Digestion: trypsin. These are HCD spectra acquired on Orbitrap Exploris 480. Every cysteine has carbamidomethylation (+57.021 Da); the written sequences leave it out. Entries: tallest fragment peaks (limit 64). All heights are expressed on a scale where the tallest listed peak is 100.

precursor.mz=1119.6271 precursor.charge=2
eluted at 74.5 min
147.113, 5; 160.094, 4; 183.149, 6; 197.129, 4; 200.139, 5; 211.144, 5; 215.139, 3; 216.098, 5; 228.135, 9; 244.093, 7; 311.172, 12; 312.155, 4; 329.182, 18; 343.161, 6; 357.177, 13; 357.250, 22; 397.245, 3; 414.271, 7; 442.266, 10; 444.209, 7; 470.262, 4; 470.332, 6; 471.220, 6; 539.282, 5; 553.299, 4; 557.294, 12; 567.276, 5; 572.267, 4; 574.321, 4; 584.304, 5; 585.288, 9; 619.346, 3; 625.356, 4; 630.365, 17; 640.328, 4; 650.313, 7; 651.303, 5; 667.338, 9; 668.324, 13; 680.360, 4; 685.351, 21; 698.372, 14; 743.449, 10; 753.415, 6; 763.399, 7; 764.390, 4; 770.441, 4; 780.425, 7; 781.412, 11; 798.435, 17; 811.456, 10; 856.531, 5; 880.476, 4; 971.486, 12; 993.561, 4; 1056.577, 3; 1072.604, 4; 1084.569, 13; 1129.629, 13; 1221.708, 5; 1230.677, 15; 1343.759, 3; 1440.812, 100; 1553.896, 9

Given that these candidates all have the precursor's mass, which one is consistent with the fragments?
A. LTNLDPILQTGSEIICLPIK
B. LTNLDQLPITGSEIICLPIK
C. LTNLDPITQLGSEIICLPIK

B

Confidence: 99%
Assigned peaks: y1+ = 147.113; int(LP-CO) = 183.149; b2-H2O+ = 197.129; int(NL-CO) = 200.139; int(LP) = 211.144; b2+ = 215.139; int(TN) = 216.098; int(NL) = 228.135; int(DQ) = 244.093; b3-H2O+ = 311.172; b3-NH3+ = 312.155; b3+ = 329.182; int(NLD) = 343.161; int(LDQ) = 357.177; y3+ = 357.250; a4+ = 414.271; b4+ = 442.266; int(TNLD) = 444.209; int(LDQL) = 470.262; y4+ = 470.332; int(NLDQ) = 471.220; b5-H2O+ = 539.282; b5+ = 557.294; int(PITGSE) = 585.288; y5+ = 630.365; b6-H2O+ = 667.338; b6-NH3+ = 668.324; b6+ = 685.351; y6+ = 743.449; a7+ = 770.441; b7-H2O+ = 780.425; b7-NH3+ = 781.412; b7+ = 798.435; y7+ = 856.531; y9+ = 1072.604; y10+ = 1129.629; y11+ = 1230.677; y12+ = 1343.759; y13+ = 1440.812; y14+ = 1553.896